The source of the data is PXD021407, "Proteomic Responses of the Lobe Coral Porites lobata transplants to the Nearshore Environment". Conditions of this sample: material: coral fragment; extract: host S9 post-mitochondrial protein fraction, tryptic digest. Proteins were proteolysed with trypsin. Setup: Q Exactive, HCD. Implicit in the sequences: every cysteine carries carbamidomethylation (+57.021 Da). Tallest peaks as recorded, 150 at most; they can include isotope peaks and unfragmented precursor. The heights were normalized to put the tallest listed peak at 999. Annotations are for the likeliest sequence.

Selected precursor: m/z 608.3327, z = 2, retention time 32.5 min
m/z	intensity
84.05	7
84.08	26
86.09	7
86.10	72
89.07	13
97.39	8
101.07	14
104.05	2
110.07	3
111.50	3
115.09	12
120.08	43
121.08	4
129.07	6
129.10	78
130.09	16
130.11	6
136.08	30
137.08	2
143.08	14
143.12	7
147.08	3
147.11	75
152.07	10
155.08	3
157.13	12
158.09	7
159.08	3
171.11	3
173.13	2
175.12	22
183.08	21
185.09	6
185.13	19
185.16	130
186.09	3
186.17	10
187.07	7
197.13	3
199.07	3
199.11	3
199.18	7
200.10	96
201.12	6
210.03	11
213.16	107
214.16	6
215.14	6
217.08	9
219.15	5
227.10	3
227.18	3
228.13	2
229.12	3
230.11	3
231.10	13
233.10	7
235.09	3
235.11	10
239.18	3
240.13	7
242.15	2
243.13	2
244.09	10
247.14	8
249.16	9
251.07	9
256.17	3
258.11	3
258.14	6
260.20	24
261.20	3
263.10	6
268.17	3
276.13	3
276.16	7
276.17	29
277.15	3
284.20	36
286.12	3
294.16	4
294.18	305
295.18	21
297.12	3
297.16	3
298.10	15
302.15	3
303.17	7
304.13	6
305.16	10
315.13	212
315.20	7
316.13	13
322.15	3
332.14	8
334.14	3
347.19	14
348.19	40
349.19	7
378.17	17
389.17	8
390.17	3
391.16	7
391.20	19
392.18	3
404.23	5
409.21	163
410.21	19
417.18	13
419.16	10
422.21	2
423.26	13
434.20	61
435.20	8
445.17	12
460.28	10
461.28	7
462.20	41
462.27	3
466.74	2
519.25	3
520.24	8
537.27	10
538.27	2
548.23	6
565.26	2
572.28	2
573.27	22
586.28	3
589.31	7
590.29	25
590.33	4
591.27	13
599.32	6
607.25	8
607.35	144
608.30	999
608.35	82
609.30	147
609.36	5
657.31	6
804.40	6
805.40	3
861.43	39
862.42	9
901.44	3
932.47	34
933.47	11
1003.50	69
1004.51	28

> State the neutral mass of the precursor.
First m/z − 1.00728, then × 2: 1214.651 Da.

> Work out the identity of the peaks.
84.05 -> immonium E-H2O, 84.08 -> immonium K-NH3, 86.10 -> immonium L/I, 101.07 -> immonium Q, 129.10 -> y1-H2O, 130.09 -> y1-NH3, 130.11 -> y1-H2O isotope, 147.11 -> y1, 185.16 -> a2, 186.17 -> a2 isotope, 200.10 -> internal AAG, 213.16 -> b2, 214.16 -> b2 isotope, 256.17 -> internal LAA, 258.14 -> y2-H2O, 276.16 -> y2, 284.20 -> b3, 347.19 -> y3, 422.21 -> y8-H2O++, 460.28 -> y4, 466.74 -> y9++, 589.31 -> y5, 861.43 -> y8, 932.47 -> y9, 933.47 -> y9 isotope, 1003.50 -> y10, 1004.51 -> y10 isotope

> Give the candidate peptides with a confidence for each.
1. VLAAGSQEIAEK - high, 99%

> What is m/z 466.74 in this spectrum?
The peak at m/z 466.74 is assigned to y9++, which represents the last 9 residues (AGSQEIAEK), charge 2+.

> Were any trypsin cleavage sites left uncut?
Missed sites: 0.

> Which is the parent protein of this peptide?
Inositol-1-monophosphatase (PLOB_00015216, A0ABN8RAL6), residues 260 to 271.